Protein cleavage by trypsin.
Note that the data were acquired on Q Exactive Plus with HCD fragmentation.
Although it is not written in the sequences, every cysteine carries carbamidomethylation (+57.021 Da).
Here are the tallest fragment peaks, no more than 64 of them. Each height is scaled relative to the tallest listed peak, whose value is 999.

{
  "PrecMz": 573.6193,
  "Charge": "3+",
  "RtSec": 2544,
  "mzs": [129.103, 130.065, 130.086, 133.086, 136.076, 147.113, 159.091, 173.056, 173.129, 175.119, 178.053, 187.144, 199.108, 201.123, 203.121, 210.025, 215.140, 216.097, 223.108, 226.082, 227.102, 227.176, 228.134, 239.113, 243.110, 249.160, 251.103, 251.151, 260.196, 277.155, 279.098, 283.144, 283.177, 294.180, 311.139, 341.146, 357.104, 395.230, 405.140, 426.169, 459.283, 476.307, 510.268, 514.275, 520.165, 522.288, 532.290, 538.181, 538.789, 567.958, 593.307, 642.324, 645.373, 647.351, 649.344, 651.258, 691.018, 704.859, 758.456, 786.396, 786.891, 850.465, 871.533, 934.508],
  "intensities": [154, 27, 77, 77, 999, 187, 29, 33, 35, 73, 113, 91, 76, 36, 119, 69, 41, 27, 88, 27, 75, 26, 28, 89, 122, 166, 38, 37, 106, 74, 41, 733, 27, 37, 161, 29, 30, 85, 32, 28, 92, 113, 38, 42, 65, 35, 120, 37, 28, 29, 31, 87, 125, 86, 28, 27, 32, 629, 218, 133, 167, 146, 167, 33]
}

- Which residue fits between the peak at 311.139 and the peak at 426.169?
  With a residue mass of 115.027, aspartate (D) matches the gap of 115.030.

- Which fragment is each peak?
  129.103 y1-18, 130.086 y1-17, 136.076 Y immonium, 147.113 y1, 173.056 internal DG, 223.108 internal SY-28, 227.176 internal II, 239.113 internal HT, 251.103 internal SY, 251.151 internal LH, 277.155 y2-17, 279.098 internal YD, 283.144 a2, 294.180 y2, 311.139 b2, 395.230 y3, 426.169 b3, 514.275 y4-18, 532.290 y4, 645.373 y5, 647.351 y11^2+, 704.859 y12^2+, 758.456 y6, 786.396 y13^2+, 786.891 y13^2+ 13C, 871.533 y7

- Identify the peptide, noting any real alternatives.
  FYDGDSYIILHTFK
Reliability: almost certain

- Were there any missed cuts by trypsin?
  No missed cleavages.

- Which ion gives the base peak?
  The signal at m/z 136.076 is annotated Y immonium: the immonium ion of tyrosine.